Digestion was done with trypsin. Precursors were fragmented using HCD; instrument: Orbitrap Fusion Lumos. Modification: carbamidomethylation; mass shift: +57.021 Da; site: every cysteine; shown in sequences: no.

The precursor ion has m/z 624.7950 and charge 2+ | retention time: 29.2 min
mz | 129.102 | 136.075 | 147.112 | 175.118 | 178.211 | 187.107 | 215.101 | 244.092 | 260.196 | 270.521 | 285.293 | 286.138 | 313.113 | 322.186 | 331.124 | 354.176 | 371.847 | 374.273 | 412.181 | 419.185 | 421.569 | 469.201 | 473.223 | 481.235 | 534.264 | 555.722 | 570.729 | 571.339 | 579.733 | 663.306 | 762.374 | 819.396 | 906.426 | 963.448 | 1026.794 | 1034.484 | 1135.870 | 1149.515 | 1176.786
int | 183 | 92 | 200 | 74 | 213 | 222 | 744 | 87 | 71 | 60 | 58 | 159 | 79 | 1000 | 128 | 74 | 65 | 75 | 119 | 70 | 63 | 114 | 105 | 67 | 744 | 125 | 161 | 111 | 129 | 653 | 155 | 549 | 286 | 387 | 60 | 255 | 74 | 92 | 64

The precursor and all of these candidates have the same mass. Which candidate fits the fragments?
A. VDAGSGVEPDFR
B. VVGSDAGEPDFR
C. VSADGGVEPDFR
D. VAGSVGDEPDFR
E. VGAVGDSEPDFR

Choice A (VDAGSGVEPDFR). The number of matched b and y ions is 12 for A, 5 for B, 8 for C, 5 for D and 5 for E.

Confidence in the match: very high, 99%
Ions assigned: y1 175.12, a2 187.11, b2 215.10, DAG internal 244.09, b3 286.14, y2 322.19, DAGS internal 331.12, b5-H2O 412.18, b6-H2O 469.20, y9-H2O^2 473.22, y4 534.26, y5 663.31, y6 762.37, y7 819.40, y8 906.43, y9 963.45, y10 1034.48, y11 1149.52